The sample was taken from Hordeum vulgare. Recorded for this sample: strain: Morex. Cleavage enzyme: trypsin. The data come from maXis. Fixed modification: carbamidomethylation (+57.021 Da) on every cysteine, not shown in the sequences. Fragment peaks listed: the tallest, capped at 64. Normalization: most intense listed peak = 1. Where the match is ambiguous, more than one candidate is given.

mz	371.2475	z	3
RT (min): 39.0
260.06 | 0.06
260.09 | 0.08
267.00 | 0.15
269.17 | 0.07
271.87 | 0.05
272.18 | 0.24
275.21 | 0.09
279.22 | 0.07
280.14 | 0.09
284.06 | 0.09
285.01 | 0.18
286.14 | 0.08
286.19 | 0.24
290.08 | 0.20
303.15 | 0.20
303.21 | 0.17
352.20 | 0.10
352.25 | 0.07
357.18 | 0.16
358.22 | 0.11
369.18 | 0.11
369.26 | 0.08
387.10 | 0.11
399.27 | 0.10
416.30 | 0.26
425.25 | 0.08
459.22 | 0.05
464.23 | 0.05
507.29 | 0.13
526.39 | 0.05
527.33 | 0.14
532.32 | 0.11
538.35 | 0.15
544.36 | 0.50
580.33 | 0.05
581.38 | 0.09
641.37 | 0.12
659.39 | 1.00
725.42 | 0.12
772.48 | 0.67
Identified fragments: 303.21 = y2 +KR, 416.30 = y3 +I, 544.36 = y4 +Q, 659.39 = y5 +D, 772.48 = y6 +L, 286.19 = y2-NH3, 399.27 = y3-NH3, 527.33 = y4-NH3, 641.37 = y5-H2O, 357.18 = internal-LDQ
Possible identities:
1. LIILDQIKR | almost certain, 99%
Modifications: none | Theoretical neutral mass: 1110.7125 Da | Precursor mass error: +7.4 ppm | Explained intensity: 52% | Bonds covered: 5 of 8 | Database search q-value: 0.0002 | Taxon: Hordeum vulgare | Measured neutral mass: 1110.721 Da | Stretches of unproven order: K8-R9